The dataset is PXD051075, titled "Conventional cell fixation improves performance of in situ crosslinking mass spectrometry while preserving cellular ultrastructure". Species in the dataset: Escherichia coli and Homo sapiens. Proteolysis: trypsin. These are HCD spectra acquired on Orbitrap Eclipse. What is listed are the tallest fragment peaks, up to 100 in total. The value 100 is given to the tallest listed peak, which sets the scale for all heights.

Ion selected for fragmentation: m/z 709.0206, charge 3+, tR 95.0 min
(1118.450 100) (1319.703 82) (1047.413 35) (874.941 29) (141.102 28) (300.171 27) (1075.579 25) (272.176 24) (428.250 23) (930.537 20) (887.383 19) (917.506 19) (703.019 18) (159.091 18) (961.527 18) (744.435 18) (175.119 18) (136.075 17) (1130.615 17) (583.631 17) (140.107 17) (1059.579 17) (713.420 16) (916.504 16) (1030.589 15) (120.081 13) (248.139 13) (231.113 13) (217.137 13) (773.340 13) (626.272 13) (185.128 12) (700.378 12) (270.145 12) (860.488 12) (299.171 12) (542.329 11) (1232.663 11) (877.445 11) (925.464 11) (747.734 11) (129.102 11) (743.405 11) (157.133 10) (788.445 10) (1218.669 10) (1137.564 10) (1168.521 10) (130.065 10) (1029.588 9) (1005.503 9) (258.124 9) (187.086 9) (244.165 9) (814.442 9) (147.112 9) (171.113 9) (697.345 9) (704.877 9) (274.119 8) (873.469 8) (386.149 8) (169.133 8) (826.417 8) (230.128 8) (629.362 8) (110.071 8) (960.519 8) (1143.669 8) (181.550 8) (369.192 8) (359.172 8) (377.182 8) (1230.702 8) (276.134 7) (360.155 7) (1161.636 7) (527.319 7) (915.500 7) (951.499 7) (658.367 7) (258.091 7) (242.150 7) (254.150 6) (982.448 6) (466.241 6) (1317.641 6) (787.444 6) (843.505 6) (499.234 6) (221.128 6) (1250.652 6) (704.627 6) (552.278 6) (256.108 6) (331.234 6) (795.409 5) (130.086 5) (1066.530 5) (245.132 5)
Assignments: imm. H at 110.071, imm. F at 120.081, y1-H2O at 129.102, y1-NH3 at 130.086, y1 at 147.112, a2 at 248.139, b2-H2O at 258.124, b2 at 276.134, y2 at 331.234, b3-H2O at 359.172, b3-NH3 at 360.155, b3 at 377.182, y3-NH3 at 428.250, y4 at 542.329, y15+++ at 583.631, y5 at 629.362, parent-H2O+++ at 703.019, y6 at 743.405, y7 at 814.442, y14++ at 826.417, y15++ at 874.941, y16++ at 925.464, y8 at 951.499, y9 at 1066.530, y10 at 1137.564, y11 at 1250.652
Possible peptides:
#1 QFTPC[Carbamidomethyl]QLLADHANSPNK[Propionyl]K, 90%
Mods: carbamidomethylation on C5 and propionylation on K17; Calculated monoisotopic mass: 2124.0422 Da; Mass error: -1.1 ppm; Share of listed intensity explained: 21%; Source protein: Trifunctional enzyme subunit alpha, mitochondrial (HADHA, P40939); Taxon: Homo sapiens; Order not fixed by the main ion series: Q1-F2, C5-L7, P15-N16